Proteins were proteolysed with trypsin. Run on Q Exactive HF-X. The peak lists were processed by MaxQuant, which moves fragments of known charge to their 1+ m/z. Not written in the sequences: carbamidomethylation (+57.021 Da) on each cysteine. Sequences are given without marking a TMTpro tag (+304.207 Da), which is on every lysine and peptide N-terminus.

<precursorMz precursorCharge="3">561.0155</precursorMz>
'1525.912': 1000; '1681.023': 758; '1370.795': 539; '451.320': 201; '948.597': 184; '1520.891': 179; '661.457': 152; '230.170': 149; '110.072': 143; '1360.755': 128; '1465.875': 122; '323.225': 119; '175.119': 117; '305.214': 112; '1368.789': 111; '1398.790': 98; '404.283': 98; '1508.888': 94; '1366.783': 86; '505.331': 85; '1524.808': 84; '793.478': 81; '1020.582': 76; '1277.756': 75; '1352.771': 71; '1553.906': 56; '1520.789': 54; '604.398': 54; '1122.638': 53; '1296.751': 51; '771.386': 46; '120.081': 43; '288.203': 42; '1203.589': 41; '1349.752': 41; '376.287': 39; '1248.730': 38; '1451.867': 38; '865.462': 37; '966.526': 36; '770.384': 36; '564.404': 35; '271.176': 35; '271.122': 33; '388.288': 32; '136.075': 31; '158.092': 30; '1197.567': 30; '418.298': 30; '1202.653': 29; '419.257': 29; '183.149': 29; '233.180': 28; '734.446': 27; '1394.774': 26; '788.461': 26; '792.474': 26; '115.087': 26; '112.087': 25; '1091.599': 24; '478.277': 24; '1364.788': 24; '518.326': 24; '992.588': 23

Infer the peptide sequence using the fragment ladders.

The neutral mass of the precursor (m/z 561.0155, 3+) is 1680.025 Da.

y ladder from the C-terminus, baseline water + proton = 19.018:
y1 451.320: +432.302 = K(+304.21)
y2 564.404: +113.084 = L/I
y3 661.457: +97.053 = P
y5 948.597: +287.140 = a gap, perhaps M + R, or T + W
y ion 1277.756: +329.159 = a gap (residues unknown)
Taking the last y ion from MH+ leaves 403.28 = V with the terminal +304.21

b ions in order from the N-terminus, measured from a proton (1.007):
b1 404.283: +403.276 = V with the terminal +304.21
b2 505.331: +101.048 = T
b3 604.398: +99.067 = V
b ion 1020.582: +416.184 = a gap (residues unknown)
From the last b ion to the whole peptide (MH+ - H2O): 642.44 = a gap (residues unknown)

Between the cleavages of b 604.398 and y 948.597, by the precursor mass: 129.04 = E

So far the sequence reads VTVE[287.140 Da]PLK, with masses in place of the unread parts. I and L are not distinguished.

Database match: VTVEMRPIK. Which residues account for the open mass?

MR weighs 287.142, for the gap of 287.140.
Calculated mass 1680.025 Da; observed 1680.025 Da.

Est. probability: 99%
Assignments: precursor+ at 1681.023; y1+ at 451.320; y5+ at 948.597; y3+ at 661.457; intact tag at 305.214; b1+ at 404.283; b2+ at 505.331; b6+ at 1020.582; y8+ at 1277.756; b3+ at 604.398; a1+ at 376.287; y2+ at 564.404; immonium R-NH3 at 112.087; a6+ at 992.588